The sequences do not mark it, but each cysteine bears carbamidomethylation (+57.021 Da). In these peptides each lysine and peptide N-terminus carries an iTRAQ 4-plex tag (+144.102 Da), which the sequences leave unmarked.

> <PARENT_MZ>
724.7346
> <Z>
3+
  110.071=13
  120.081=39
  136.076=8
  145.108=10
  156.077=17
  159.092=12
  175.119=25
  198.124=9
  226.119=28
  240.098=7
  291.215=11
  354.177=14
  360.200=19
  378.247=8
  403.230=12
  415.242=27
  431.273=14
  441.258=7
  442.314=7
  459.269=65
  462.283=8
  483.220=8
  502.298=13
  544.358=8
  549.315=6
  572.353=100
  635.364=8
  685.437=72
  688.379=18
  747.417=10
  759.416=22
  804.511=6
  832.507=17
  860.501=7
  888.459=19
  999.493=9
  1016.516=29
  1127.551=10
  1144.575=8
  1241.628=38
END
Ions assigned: 572.353 b4 | 685.437 b5 | 459.269 b3 | 120.081 immonium F | 1241.628 y10 | 1016.516 y8 | 226.119 internal PQ | 175.119 y1 | 759.416 y6 | 888.459 y7 | 360.200 b2 | 688.379 y5 | 832.507 b6 | 354.177 internal PQQ | 431.273 a3 | 502.298 y4 | 159.092 immonium W | 403.230 y3 | 1127.551 y9-NH3 | 145.108 tag ion | 198.124 internal PQ-CO | 999.493 y8-NH3 | 544.358 a4 | 1144.575 y9 | 483.220 internal PQQE | 441.258 b3-H2O | 804.511 a6
Top hit: NTVILFVPQQEAWVVER (confident)
Chemical formula: C98[13C]3H158N25[15N]O27; Monoisotopic mass: 2171.1861 Da; Error: -1.9 ppm; Share of listed intensity explained: 82%; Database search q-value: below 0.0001; Protein match: Stomatin-like protein 2, mitochondrial (Stoml2, Q99JB2); Position in protein: 35-51; Order not shown by the fragments: N1-T2, V15-E16

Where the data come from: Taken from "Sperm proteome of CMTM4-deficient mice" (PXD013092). Organism: Mus musculus. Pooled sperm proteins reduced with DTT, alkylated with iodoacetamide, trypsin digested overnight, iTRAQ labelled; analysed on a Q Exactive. Experimental condition: material: sperm; itraq mix: Cmtm4 knockout and wild type. Proteins were subjected to digestion with trypsin. The instrument used was Q Exactive.